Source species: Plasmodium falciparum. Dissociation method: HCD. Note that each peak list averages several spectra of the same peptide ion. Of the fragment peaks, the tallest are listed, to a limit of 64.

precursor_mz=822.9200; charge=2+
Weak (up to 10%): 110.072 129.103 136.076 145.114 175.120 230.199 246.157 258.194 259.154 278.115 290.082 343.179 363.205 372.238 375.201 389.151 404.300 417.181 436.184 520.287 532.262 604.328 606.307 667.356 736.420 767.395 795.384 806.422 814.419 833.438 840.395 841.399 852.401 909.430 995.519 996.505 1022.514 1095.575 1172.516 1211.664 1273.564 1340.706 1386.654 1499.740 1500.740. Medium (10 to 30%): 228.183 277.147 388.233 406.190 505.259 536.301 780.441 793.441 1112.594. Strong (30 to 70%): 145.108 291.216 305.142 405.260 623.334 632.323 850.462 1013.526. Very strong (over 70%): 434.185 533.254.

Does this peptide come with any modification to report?
Yes - an iTRAQ 4-plex tag on the N-terminus, carbamidomethylation on C1 and an iTRAQ 4-plex tag on K12.

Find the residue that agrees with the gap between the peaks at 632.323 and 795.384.
Here the gap is 163.061, a match for tyrosine (Y) with its residue mass of 163.063.

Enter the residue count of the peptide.
A total of 12 residues.

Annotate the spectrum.
291.216: y1 +K(+144.10)
405.260: y2 +N
536.301: y3 +M
623.334: y4 +S
736.420: y5 +I
793.441: y6 +G
850.462: y7 +G
1013.526: y8 +Y
1112.594: y9 +V
1211.664: y10 +V
1340.706: y11 +E
305.142: b1 +(+144.10)-C(+57.02)
434.185: b2 +E
533.254: b3 +V
632.323: b4 +V
795.384: b5 +Y
852.401: b6 +G
909.430: b7 +G
1022.514: b8 +I
388.233: y2-NH3
606.307: y4-NH3
833.438: y7-NH3
995.519: y8-H2O
996.505: y8-NH3
1095.575: y9-NH3
277.147: a1
406.190: a2
505.259: a3
604.328: a4
767.395: a5
814.419: parent-NH3++
278.115: YGG internal
136.076: immonium Y
145.108: tag ion

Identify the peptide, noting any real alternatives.
(+144.10)-C(+57.02)EVVYGGISMNK(+144.10)
Confidence in the match: very high